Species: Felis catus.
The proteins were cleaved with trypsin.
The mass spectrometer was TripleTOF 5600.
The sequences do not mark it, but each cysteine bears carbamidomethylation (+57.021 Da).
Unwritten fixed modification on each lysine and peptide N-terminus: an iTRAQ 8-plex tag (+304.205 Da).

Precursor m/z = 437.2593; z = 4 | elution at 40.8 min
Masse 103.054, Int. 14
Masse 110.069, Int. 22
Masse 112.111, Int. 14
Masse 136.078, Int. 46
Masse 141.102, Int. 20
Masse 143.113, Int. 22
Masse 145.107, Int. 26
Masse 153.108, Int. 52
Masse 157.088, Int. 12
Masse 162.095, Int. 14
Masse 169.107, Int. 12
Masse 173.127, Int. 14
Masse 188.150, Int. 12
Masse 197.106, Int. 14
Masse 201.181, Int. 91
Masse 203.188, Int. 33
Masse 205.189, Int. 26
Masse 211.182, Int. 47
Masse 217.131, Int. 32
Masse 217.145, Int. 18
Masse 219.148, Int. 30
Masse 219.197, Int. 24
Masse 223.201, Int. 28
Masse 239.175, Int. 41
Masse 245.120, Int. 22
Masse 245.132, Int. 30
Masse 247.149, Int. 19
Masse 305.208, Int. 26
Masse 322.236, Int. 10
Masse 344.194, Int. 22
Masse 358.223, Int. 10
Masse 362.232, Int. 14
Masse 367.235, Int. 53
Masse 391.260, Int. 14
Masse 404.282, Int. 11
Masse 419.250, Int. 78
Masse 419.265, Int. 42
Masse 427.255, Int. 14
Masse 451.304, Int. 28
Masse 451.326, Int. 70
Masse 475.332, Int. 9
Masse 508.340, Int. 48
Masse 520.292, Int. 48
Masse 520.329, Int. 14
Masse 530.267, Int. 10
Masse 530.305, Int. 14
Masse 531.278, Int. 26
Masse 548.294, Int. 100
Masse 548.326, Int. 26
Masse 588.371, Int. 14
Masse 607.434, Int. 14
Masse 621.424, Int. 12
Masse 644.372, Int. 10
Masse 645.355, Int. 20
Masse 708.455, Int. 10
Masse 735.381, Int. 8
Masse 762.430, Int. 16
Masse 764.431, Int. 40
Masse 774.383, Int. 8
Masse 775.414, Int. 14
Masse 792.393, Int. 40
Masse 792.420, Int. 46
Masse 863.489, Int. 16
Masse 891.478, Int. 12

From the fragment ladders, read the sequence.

Neutral mass 1745.008 Da (precursor m/z 437.2593, 4+).

y series (read from the C-terminus; start 19.018, water plus a proton):
y1 451.326: +432.308 = K(+304.21)
y2 508.340: +57.014 = G
y3 621.424: +113.084 = L/I
y4 708.455: +87.031 = S
Step from the last y ion to MH+: 1037.56 = a stretch that the mass alone does not identify

With a proton (1.007) as the starting point, the b ladder from the N-terminus reads:
b1 419.250: +418.243 = N with the terminal +304.21
b2 548.294: +129.044 = E
b3 645.355: +97.061 = P
b4 792.420: +147.065 = F
b5 891.478: +99.058 = V

Between the cleavages of b 891.478 and y 708.455, by the precursor mass: 147.09 = F

Peptide match NEPFVFSLGK; calc. mass 1744.997 Da. Note that the steps do not separate L from I.

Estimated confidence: strong, 90%
Assigned peaks:
391.26 → a1
419.25 → b1
419.27 → y5-H2O++
451.33 → y1
508.34 → y2
531.28 → b2-NH3
548.29 → b2
621.42 → y3
645.36 → b3
708.46 → y4
792.42 → b4
863.49 → a5
891.48 → b5